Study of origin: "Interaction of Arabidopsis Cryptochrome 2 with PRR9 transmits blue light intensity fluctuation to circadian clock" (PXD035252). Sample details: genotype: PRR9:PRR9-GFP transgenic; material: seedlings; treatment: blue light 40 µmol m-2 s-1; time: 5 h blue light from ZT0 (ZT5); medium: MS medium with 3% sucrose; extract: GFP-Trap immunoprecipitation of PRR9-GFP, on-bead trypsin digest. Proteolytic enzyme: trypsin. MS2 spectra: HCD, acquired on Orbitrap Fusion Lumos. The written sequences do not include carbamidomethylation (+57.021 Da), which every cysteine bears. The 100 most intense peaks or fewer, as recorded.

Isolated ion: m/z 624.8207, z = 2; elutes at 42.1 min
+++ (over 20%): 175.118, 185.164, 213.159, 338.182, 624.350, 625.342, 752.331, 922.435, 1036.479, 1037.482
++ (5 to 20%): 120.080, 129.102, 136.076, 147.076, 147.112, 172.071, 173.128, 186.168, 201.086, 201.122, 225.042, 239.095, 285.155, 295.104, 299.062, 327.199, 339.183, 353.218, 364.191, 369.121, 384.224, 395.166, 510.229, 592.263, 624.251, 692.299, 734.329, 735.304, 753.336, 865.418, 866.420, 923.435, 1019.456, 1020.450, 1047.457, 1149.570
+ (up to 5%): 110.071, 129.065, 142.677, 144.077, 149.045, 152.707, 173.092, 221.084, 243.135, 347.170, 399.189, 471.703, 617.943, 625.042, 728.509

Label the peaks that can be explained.
y1 +R	175.118
y2 +Y	338.182
y4 +GD	510.229
y6 +QN	752.331
y7 +I	865.418
y8 +G	922.435
y9 +N	1036.479
y10 +I	1149.570
b2 +VI	213.159
b3 +N	327.199
b4 +G	384.224
y6-H2O	734.329
y6-NH3	735.304
y9-NH3	1019.456
a2	185.164
internal-NG-CO	144.077
internal-NG	172.071
internal-ING	285.155
immonium Y	136.076
a2 M+1	186.168
y2 M+1	339.183
y6 M+1	753.336
y7 M+1	866.420
y8 M+1	923.435
y9 M+1	1037.482

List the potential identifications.
VINGIQNGDYR
Certainty: high

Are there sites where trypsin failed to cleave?
It has none.

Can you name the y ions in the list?
y1, y2, y4, y6, y7, y8, y9 and y10.